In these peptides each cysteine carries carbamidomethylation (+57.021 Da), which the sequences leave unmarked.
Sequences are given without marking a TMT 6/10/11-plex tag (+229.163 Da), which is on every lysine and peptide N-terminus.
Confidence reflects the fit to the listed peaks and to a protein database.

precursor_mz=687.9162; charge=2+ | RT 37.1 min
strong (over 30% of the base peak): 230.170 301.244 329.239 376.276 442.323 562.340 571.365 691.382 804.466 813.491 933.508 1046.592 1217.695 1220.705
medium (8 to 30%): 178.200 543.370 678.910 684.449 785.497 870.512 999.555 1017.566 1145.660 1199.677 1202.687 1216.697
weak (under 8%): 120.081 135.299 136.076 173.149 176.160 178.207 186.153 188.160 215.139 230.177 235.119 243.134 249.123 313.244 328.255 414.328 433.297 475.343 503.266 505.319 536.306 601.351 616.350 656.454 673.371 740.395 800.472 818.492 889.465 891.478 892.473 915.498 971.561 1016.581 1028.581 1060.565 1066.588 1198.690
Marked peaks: 215.139 [LE-CO internal] | 230.170 [intact tag] | 243.134 [LE internal] | 301.244 [a1] | 329.239 [b1] | 376.276 [y1] | 414.328 [a2] | 442.323 [b2] | 505.319 [y2] | 543.370 [a3] | 562.340 [y3] | 571.365 [b3] | 656.454 [a4] | 673.371 [y4-H2O] | 678.910 [p-H2O²⁺] | 684.449 [b4] | 691.382 [y4] | 785.497 [a5] | 804.466 [y5] | 813.491 [b5] | 870.512 [b6] | 915.498 [y6-H2O] | 933.508 [y6] | 971.561 [a7] | 999.555 [b7] | 1028.581 [y7-H2O] | 1046.592 [y7]
Possible sequences:
#1 VLELEGEK, 99%
PTMs: only the fixed ones | Molecular formula: C56[13C]8H109N11[15N]2O19 | Theoretical neutral mass: 1373.8172 Da | Precursor error: +0.5 ppm | Share of listed intensity explained: 71% | From protein: COP9 signalosome complex subunit 2 (Cops2, P61202)

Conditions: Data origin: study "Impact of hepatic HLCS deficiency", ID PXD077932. Sample source (organism): Mus musculus. Experimental condition: run type: fraction series; material: liver; genotype: Hlcs floxed; time: 24 h fasted; tmt mix: eGFP-injected control and iCre-injected Hlcs liver knockout; fraction: 1. Proteolysis: trypsin. MS/MS on Orbitrap Fusion Lumos, fragmentation by HCD.